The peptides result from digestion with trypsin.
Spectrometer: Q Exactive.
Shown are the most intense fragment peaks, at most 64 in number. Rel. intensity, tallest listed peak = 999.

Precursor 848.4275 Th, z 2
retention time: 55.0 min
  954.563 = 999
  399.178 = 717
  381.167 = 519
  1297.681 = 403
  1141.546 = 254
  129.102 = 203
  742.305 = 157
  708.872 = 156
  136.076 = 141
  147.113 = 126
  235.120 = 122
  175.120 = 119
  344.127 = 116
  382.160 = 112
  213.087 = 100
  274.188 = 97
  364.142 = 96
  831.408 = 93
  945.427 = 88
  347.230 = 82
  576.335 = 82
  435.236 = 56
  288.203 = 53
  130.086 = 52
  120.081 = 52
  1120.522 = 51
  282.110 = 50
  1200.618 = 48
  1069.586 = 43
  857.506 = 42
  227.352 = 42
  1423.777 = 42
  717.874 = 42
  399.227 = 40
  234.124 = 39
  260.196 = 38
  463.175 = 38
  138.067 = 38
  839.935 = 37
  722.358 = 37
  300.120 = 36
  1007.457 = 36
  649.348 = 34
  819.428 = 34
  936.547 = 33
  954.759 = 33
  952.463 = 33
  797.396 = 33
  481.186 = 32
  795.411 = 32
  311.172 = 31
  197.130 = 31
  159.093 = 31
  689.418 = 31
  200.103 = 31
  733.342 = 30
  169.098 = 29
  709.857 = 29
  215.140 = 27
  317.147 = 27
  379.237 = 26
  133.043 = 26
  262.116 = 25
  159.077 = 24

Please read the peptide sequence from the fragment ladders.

The neutral mass calculated from the precursor m/z 848.4275 and charge 2+ is 1694.840 Da.

Series: y; read from: C-terminus; start: water plus a proton (19.018):
y1 147.113: +128.095 = K
y2 260.196: +113.083 = L/I
y3 347.230: +87.034 = S
y5 576.335: +229.105 = a gap, perhaps Q + T
y6 689.418: +113.083 = L/I
y8 857.506: +168.088 = a gap, perhaps A + P
y9 954.563: +97.057 = P
y10 1069.586: +115.023 = D
y11 1200.618: +131.032 = M
y12 1297.681: +97.063 = P
Interval from the last y ion to the full peptide (MH+): 398.17 = a gap of unknown composition

With a proton (1.007) as the starting point, the b ladder from the N-terminus reads:
b2 262.116: +261.109 = a gap, perhaps F + N
b3 399.178: +137.062 = H
b? 742.305: +343.127 = a gap of unknown composition
b? 1120.522: +378.217 = a gap of unknown composition

So far the sequence reads {261.109}HPMDP{168.088}L{229.105}SLK, with masses in place of the unread parts. L stands for leucine or isoleucine, which have the same mass.

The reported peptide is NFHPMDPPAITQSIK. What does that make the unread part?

- NF: calculated 261.111, observed 261.109
- PA: calculated 168.090, observed 168.088
- TQ: calculated 229.106, observed 229.105
Peptide mass: 1694.845 Da (calculated).

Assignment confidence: almost certain
Fragment annotation: 954.563 y9+, 399.178 b3+, 381.167 b3-H2O+, 1297.681 y12+, 129.102 y1-H2O+, 742.305 b6+, 708.872 y13-H2O++, 147.113 y1+, 235.120 internal-HP, 344.127 internal-PMD, 213.087 internal-DP, 347.230 y3+, 576.335 y5+, 130.086 y1-NH3+, 120.081 F immonium, 1120.522 b10+, 1200.618 y11+, 1069.586 y10+, 857.506 y8+, 717.874 y13++, 234.124 a2+, 260.196 y2+, 649.348 y12++, 936.547 y9-H2O+, 481.186 internal-HPMD, 197.130 internal-IT-H2O, 689.418 y6+, 169.098 internal-PA, 215.140 internal-IT, 317.147 internal-TQS, 379.237 internal-PPAI, 262.116 b2+